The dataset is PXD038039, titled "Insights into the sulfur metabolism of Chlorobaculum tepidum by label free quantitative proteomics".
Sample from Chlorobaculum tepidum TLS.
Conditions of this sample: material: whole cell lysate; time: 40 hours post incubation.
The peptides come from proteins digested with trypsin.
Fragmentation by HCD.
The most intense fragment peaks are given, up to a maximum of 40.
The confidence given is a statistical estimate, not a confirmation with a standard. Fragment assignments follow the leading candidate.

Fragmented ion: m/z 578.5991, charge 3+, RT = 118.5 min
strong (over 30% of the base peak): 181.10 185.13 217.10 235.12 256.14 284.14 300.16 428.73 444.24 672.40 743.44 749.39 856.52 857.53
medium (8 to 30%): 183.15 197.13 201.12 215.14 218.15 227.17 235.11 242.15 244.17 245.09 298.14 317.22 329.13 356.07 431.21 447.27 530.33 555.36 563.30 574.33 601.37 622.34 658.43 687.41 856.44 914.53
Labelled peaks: 218.15 is y2 +AK | 444.24 is y4 +PE | 749.39 is y7 +PAH | 245.09 is b2 +M[Oxidation]P | 201.12 is y2-NH3 | 563.30 is y5-H2O | 181.10 is b2-CH4SO | 217.10 is a2 | 298.14 is int(PEA) | 431.21 is int(PWF)
Interpretation: M[Oxidation]PPWFYM[Oxidation]PAHPEAK - fairly high, 90%
Theoretical neutral mass: 1732.7742 Da
Intensity explained: 29%
Backbone bonds with an ion: 4 of 13
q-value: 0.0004
Protein's organism: Chlorobaculum tepidum
Order taken from the database: M1-P2, P3-M7, P8-H10, P11-E12, A13-K14
Probable second peptide in the scan: ADIIAAAAAQIK [z=2] - 300.16 is b3 | 530.33 is y5 | 601.37 is y6 | 672.40 is y7 | 743.44 is y8 | 856.52 is y9